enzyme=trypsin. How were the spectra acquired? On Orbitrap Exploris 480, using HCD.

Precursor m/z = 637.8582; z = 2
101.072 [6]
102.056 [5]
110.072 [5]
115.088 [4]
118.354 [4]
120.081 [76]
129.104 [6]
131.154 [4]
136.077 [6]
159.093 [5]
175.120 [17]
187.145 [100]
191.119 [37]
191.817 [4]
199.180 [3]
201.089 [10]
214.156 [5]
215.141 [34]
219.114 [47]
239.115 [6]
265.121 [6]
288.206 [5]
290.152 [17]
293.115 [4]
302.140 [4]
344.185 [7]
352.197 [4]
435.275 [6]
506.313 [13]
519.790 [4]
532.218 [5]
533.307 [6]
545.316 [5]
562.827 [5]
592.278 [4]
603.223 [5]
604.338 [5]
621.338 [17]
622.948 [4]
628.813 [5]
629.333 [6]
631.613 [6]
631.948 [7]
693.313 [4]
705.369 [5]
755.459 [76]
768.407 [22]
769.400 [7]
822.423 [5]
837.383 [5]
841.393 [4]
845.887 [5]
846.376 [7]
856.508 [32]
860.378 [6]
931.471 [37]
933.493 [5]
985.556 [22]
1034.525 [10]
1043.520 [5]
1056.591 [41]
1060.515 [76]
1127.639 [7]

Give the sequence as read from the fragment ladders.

For the precursor at m/z 637.8582 in charge state 2+, the neutral mass is 1273.702 Da.

y-ion ladder, read starting at the C-terminus, from H2O plus a proton (19.018):
y1 175.120: +156.102 = R
y2 288.206: +113.086 = L/I
y4 545.316: +257.110 = a gap (could be A + W, or E + Q, in either order)
y6 755.459: +210.143 = a gap (could be L/I + P, in either order)
y7 856.508: +101.049 = T
y8 985.556: +129.048 = E
y9 1056.591: +71.035 = A
y10 1127.639: +71.048 = A
Step from the final y ion to the whole peptide (MH+): 147.07 = F

b fragments, read from the N-terminus, starting with one proton (1.007):
b2 219.114: +218.107 = a gap (could be A + F, in either order)
b3 290.152: +71.038 = A

From these steps alone: FAAET<210.143><257.110>LR. Read L as L or I.

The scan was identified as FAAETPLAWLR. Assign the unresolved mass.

PL accounts for the 210.143 gap (calc. 210.137).
AW accounts for the 257.110 gap (calc. 257.116).
Calculated mass 1273.682 Da; observed 1273.702 Da.

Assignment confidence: good
Identified fragments:
mz,ion
175.120,y1
288.206,y2
545.316,y4
755.459,y6
856.508,y7
985.556,y8
1056.591,y9
1127.639,y10
219.114,b2
290.152,b3
519.790,y9-H2O++
191.119,a2
629.333,precursor-NH3++
201.089,internal-AE
102.056,E immonium
120.081,F immonium
159.093,W immonium
Probable second peptide in the scan: TIEYFDAFLR, charge 2, m/z 637.83; its peaks: b2 215.141, b3 344.185, y3 435.275, y4 506.313, y5 621.338, y6 768.407, y7 931.471, y8 1060.515